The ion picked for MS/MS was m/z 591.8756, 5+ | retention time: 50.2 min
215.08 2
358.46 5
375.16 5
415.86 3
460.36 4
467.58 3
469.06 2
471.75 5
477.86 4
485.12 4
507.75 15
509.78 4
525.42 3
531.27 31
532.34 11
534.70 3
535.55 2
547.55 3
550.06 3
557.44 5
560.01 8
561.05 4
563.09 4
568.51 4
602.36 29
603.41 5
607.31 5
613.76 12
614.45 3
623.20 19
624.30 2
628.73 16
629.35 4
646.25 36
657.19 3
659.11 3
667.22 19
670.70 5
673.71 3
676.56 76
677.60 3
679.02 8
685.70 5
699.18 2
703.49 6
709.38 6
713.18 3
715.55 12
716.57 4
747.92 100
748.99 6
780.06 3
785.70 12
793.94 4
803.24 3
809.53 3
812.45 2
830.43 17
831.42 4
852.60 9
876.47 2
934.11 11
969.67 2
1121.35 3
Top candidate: KNHEM[+15.9949]LEGNERYEGYC[+57.0215]VDLAAEIAK (0.98)
Formula: C125H195N35O44S2 | Monoisotopic mass: 2954.3539 Da | Error: -4.1 ppm | Matched intensity: 63% | Bond coverage: 8 of 24 | Precursor neutral mass: 2954.342 Da | Stretches of unproven order: K1-G14, E22-K25
Ion assignments: {"y4": 460.36, "y5": 531.27, "y6": 602.36, "y7": 715.55, "y8": 830.43, "b14 2+": 852.60, "b15 2+": 934.11, "b15 3+": 623.20, "b16 3+": 676.56, "b18 3+": 747.92, "b19 3+": 785.70, "y8-H2O": 812.45, "y12-H2O 2+": 646.25, "a2": 215.08, "y5 iso1": 532.34, "y6 iso1": 603.41, "y7 iso1": 716.57, "y8 iso1": 831.42}

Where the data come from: Species listed for the study: Mus musculus and Rattus norvegicus. Digest: trypsin. Acquired with CID fragmentation. Fragment m/z values are accurate only to about 0.5.